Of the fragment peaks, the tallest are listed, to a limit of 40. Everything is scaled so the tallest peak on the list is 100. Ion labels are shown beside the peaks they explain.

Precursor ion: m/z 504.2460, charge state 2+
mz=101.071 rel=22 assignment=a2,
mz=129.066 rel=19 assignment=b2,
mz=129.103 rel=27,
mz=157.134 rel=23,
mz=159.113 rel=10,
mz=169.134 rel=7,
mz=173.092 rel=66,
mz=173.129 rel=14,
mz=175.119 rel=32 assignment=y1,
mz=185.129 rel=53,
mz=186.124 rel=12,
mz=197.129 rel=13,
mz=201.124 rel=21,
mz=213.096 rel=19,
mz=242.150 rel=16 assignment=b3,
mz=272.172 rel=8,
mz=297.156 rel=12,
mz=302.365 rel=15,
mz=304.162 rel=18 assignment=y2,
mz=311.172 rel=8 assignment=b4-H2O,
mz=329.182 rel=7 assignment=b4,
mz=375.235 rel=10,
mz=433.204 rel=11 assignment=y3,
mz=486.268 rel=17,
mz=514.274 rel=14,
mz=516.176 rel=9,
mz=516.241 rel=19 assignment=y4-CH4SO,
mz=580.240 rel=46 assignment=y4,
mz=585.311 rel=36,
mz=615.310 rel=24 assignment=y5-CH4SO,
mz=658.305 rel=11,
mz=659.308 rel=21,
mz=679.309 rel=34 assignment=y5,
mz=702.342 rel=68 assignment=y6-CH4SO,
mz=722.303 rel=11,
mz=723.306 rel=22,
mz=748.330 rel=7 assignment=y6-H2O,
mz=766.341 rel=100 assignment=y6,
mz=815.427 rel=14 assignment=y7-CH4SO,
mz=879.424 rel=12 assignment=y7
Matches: {"GALSVM(ox)EER": 0.99}
PTMs: oxidation on M6 | Molecular formula: C40H70N12O16S | Matched intensity: 50% | Cleavages seen: 7 of 8 | Precursor neutral mass: 1006.477 Da | Termini: one end was not made by the enzyme | Order not shown by the fragments: G1-A2

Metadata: The sample material stems from Legionella pneumophila. Enzyme used for proteolysis: trypsin. Instrument: Q Exactive, HCD.